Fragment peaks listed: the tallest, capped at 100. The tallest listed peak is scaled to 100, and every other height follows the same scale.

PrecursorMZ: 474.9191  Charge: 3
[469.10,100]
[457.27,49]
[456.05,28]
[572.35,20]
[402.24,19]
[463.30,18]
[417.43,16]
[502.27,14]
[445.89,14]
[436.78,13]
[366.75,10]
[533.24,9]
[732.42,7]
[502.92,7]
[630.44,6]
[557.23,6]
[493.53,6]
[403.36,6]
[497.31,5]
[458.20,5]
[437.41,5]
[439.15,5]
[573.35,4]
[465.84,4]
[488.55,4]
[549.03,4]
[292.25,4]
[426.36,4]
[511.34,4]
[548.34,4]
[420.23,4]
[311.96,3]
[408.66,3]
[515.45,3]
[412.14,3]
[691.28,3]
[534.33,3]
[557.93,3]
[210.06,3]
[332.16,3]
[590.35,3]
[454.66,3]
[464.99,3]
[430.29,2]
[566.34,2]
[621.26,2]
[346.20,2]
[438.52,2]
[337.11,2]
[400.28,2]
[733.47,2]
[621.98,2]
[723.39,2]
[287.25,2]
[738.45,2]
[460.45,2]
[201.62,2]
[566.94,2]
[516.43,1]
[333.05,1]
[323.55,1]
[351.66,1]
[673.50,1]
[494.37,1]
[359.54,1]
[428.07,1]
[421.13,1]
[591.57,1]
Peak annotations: y4 at 402.24; y6 at 572.35; y7 at 732.42; y7++ at 366.75; y11++ at 566.34; b2 at 292.25; b3 at 420.23; b4 at 533.24; b5 at 590.35; b6 at 691.28; b6++ at 346.20; b9++ at 511.34; y5-H2O at 497.31; y9-H2O++ at 436.78; y8++ or b7-H2O++ at 417.43; y9++ or b8-H2O++ at 445.89; y10++ or b9-H2O++ at 502.27; precursor-H2O+++ at 469.10; y4 M+1 at 403.36; b3 M+1 at 421.13; b4 M+1 at 534.33; y7 M+1 at 733.47
First choice: YKQIGTC[Carbamidomethyl]GLPGTK - very strong
Chemical formula: C62H103N17O19S; Precursor error: +1.3 ppm; Protein match: Defensin beta 4A (DEFB4A, O15263); Position in protein: 47-59; Taxon: Homo sapiens; Precursor neutral mass: 1421.735 Da; Order taken from the database: Y1-K2, G8-L9, P10-K13

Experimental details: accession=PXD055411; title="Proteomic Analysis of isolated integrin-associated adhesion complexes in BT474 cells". Derived from Homo sapiens. Sample details: strain: BT474; material: isolated integrin-associated adhesion complexes. The experiment used LTQ FT as its mass spectrometer. MS2 resolution: low (0.5 m/z tolerance).